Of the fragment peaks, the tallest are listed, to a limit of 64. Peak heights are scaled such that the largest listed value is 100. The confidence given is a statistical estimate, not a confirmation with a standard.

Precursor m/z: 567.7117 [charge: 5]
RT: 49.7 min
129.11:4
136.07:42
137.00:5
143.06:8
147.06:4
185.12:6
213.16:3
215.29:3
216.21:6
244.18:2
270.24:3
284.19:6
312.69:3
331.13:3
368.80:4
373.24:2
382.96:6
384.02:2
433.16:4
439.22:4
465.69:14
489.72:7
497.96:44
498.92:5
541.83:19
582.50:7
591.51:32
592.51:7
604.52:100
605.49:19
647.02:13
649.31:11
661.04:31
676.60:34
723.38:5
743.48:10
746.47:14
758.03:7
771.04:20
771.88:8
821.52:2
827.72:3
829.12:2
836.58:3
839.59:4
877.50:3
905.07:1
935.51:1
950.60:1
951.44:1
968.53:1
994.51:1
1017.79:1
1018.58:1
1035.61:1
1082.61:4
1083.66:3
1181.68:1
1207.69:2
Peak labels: b12++ (604.52), imm. Y (136.07), y12++ (676.60), y10++ (591.51), b13++ (661.04), b15++ or b22+++ (771.04), y9++ (541.83), b7-H2O (746.47), y13++ (758.03), b7++ (382.96), y2 (284.19), y1-H2O (129.11), b8++ (439.22), y1 (147.06), y9 (1082.61), y7 (839.59), b8 (877.50), b16++ (827.72), y9 iso1 (1083.66), y7-H2O (821.52), b12 (1207.69), y8 (968.53), b10 (1035.61), y10 (1181.68)
Candidates, best first: {"NLRVGSHITGGDIYGIVNENSLIKHK": "99%"}
PTMs: none | Chemical formula: C124H204N38O38 | Calculated monoisotopic mass: 2833.5199 Da | Error: +0.8 ppm | Bond coverage: 12 of 25 | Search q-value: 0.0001 | Protein match: V-type proton ATPase catalytic subunit A (Atp6v1a, P50516) | Position in protein: 140-165 | Protein's organism: Mus musculus | Measured neutral mass: 2833.522 Da | Order not shown by the fragments: N1-H7, T9-G10, G11-D12, G15-I16, N20-K24

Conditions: The material is from Mus musculus. Experimental condition: strain: Swiss; material: brain synaptic membrane fraction; time: postnatal day 15; extract: immunoprecipitation, on-bead tryptic digest. Proteolysis was carried out with trypsin. Acquisition: HCD on Orbitrap Fusion Lumos. Fragments were measured at unit resolution, so match them within 0.5 m/z.